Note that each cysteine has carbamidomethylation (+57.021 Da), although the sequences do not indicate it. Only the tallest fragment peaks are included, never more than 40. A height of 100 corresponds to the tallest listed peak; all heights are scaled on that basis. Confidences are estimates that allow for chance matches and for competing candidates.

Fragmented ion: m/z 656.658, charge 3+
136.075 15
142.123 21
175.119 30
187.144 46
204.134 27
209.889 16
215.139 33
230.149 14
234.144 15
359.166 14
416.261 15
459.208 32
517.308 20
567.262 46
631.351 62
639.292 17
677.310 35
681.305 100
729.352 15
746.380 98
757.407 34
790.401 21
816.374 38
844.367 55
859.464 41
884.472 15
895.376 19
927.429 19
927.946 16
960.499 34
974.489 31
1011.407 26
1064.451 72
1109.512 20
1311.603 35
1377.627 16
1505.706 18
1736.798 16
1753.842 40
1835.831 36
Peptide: LTFTKSDNSDLDNTQIR
Chance of being right: 0.99
Chemical formula: C82H134N24O32
Matched intensity: 42%
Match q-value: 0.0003
From protein: Putative Surface associated S-layer protein (NCAV_0187, A0A2K5AP30)
Residues: 670-686
Protein's organism: Candidatus Nitrosocaldus
Order not fixed by the main ion series: F3-T4, S6-S9, Q15-I16
Assigned peaks: 746.380 [y6+], 631.351 [y5+], 187.144 [a2+], 859.464 [y7+], 1753.842 [y15+], 215.139 [b2+], 974.489 [y8+], 175.119 [y1+], 1109.512 [b10+], 517.308 [y4+], 1505.706 [y13+], 1377.627 [y12+], 1736.798 [y15-NH3+], 927.946 [y16++], 729.352 [y6-NH3+], 416.261 [y3+], 230.149 [internal-TK]

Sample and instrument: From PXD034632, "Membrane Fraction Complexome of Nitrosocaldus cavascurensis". The sample was prepared from Candidatus Nitrosocaldus cavascurensis. Experimental condition: material: cell membrane fraction; medium: freshwater medium with 1 mM ammonium chloride and 1 mM pyruvate; setting: bioreactor batch culture at 68 °C, pH 7.0; extract: n-dodecyl-beta-D-maltoside solubilized membrane proteins, blue-native PAGE gel bands. The sample was digested using trypsin. Spectra were acquired on Q Exactive HF. Note that fragments of known charge are reported as if singly charged.